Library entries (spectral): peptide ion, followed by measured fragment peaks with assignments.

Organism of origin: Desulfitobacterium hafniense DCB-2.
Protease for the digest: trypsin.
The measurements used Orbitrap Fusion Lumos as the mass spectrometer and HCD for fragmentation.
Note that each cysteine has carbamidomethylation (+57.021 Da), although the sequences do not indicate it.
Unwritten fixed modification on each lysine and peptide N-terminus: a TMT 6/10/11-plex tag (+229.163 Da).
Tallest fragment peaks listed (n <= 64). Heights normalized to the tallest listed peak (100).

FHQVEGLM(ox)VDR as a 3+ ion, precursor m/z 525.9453
{101.071, 21} = imm Q
{110.072, 22} = imm H
{120.081, 9} = imm F
{158.093, 4} = y1-17
{175.120, 37} = y1
{178.253, 4}
{182.130, 4}
{183.114, 11}
{200.140, 5}
{201.124, 3}
{230.171, 31} = intact tag
{234.151, 6}
{243.656, 34}
{248.149, 4}
{254.151, 5}
{257.654, 15} = b2^2+
{266.167, 49}
{273.121, 8} = y2-17
{290.147, 7} = y2
{307.686, 19}
{321.684, 69} = b3^2+
{326.148, 4}
{348.707, 26}
{349.246, 14} = a1
{357.221, 11}
{358.231, 5}
{371.218, 6} = b4^2+
{372.190, 3} = y3-17
{376.278, 4}
{377.241, 49} = b1
{379.197, 15}
{379.699, 17}
{389.216, 11} = y3
{398.263, 7}
{400.278, 5}
{427.226, 4} = b5-17^2+
{435.740, 4} = b5^2+
{441.305, 5}
{455.227, 4}
{455.738, 6} = b6-17^2+
{464.251, 8} = b6^2+
{467.295, 3}
{469.300, 22}
{472.254, 20} = y4-64
{486.306, 24} = a2
{490.322, 7}
{495.290, 9}
{498.327, 4}
{499.272, 7}
{514.301, 100} = b2
{531.327, 5}
{536.252, 7} = y4
{543.337, 5}
{585.339, 7} = y5-64
{589.391, 4}
{614.365, 5} = a3
{642.360, 71} = b3
{706.358, 12} = y6
{753.392, 14}
{771.403, 55} = y7-64
{835.401, 12} = y7
{870.472, 25} = b5
{934.470, 4} = y8
{981.505, 5}
Probability: 0.99

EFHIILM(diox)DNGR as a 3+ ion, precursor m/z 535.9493
{110.072, 69} = imm H
{112.087, 3} = imm R-17
{116.071, 2}
{120.081, 6} = imm F
{136.076, 3}
{156.077, 3}
{158.093, 7} = y1-17
{175.120, 14} = y1
{178.250, 5}
{178.256, 3}
{199.181, 10} = internal-II-28
{215.115, 3} = y2-17
{227.176, 5} = internal-II
{230.171, 17} = intact tag
{232.141, 4} = y2
{245.182, 3}
{249.128, 2} = internal-LM(diox)-28
{277.123, 6} = internal-LM(diox)
{279.066, 5} = internal-M(diox)D
{299.063, 3}
{308.178, 75}
{312.132, 3}
{322.175, 50} = b3^2+
{329.158, 7} = y3-17
{331.219, 9} = a1
{343.256, 2}
{346.185, 40} = y3
{359.214, 44} = b1
{364.720, 5}
{376.278, 8}
{378.718, 7} = b4^2+
{385.257, 3}
{390.208, 3} = internal-ILM(diox)
{392.150, 4} = internal-LM(diox)D
{393.109, 2} = internal-M(diox)DN
{401.288, 2}
{421.262, 2}
{427.160, 2}
{444.186, 3} = y4-17
{461.212, 7} = y4
{478.288, 20} = a2
{489.363, 2}
{505.281, 2}
{506.284, 100} = b2
{544.271, 2}
{548.277, 4}
{590.189, 2}
{599.352, 3}
{607.217, 3} = y5-17
{615.348, 32} = a3
{624.243, 24} = y5
{643.343, 84} = b3
{663.368, 2}
{671.395, 4}
{686.414, 4}
{703.275, 2}
{720.302, 4} = y6-17
{737.327, 70} = y6
{756.428, 5} = b4
{833.387, 3} = y7-17
{850.412, 63} = y7
{912.537, 3}
{914.546, 3}
{963.496, 15} = y8
Probability: 0.90